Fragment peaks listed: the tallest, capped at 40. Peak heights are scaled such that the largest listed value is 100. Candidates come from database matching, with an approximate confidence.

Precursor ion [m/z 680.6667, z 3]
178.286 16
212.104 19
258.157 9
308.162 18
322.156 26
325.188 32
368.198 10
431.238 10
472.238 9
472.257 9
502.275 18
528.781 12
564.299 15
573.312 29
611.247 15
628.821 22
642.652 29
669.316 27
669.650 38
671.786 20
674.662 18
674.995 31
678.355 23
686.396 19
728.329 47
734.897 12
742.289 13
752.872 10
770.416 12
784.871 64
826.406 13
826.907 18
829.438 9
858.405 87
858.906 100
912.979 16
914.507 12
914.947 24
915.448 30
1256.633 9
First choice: NPLFLLDEIDKMSSDM[Oxidation]R [99%]
PTMs: oxidation on M16 | Calculated mass: 2038.9704 Da | Precursor error: +3.9 ppm | Matched intensity: 66% | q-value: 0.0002 | Taxon: Escherichia coli | Residues whose order the peaks leave open: D7-K11, S13-D15, M16-R17
Annotation:
  322.156 y2
  611.247 y5
  742.289 y6
  671.786 y11++
  728.329 y12++
  784.871 y13++
  858.405 y14++
  914.947 y15++
  642.652 y16+++
  212.104 b2
  325.188 b3
  472.257 b4
  258.157 y2-CH4SO
  752.872 y13-CH4SO++
  826.406 y14-CH4SO++
  308.162 b3-NH3
  674.662 precursor-H2O+++
  674.995 precursor-NH3+++
  826.907 y14-CH4SO++ M+1
  858.906 y14++ M+1
  915.448 y15++ M+1

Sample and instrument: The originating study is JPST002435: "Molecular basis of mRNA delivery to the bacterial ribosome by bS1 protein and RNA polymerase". The sample was prepared from Escherichia coli. Experimental condition: fraction: peptide SEC fraction 9. The protease used was trypsin. Run on Orbitrap Fusion Lumos, fragmented with HCD.